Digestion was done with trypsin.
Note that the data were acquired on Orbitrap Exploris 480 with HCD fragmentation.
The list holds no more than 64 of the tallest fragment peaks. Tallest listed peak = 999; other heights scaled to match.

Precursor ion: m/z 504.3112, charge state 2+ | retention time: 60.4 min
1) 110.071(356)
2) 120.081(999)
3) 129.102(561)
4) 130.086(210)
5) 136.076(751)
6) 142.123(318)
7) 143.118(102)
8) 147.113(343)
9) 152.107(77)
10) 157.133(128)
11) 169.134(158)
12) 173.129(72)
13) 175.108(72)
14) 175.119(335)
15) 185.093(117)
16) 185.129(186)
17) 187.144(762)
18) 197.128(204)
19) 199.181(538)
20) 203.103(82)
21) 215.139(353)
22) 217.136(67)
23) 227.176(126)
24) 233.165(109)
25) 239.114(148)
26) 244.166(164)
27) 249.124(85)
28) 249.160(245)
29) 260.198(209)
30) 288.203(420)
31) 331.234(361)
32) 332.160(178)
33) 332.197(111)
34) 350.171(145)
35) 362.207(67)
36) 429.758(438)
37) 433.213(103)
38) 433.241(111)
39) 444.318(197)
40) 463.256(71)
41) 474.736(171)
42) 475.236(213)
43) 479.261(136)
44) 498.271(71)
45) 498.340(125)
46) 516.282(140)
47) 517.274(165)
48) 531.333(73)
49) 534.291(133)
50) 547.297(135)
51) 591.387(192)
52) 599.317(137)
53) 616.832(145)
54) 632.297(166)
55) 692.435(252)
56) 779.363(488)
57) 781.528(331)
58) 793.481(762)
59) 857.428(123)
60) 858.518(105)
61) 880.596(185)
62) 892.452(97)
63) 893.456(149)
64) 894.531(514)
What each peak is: y(1) +K (147.113), y(2) +L (260.198), y(3) +A (331.234), y(4) +I (444.318), y(5) +F (591.387), y(6) +T (692.435), y(7) +T (793.481), y(8) +T (894.531), b(2) +IT (215.139), y(1)-18 (129.102), y(1)-17 (130.086), b(2)-18 (197.128), a(2) (187.144), int(TTF-18) (332.160), int(FIA) (332.197), int(TTF) (350.171), int(TFI) (362.207), int(TFIA) (433.241), int(TTFI) (463.256), immonium F (120.081)
Top candidate: ITTTFIALK, probability 0.99
Modifications: none
Formula: C48H82N10O13
Theoretical neutral mass: 1006.6063 Da
Explained intensity: 44%
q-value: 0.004
Measured neutral mass: 1006.608 Da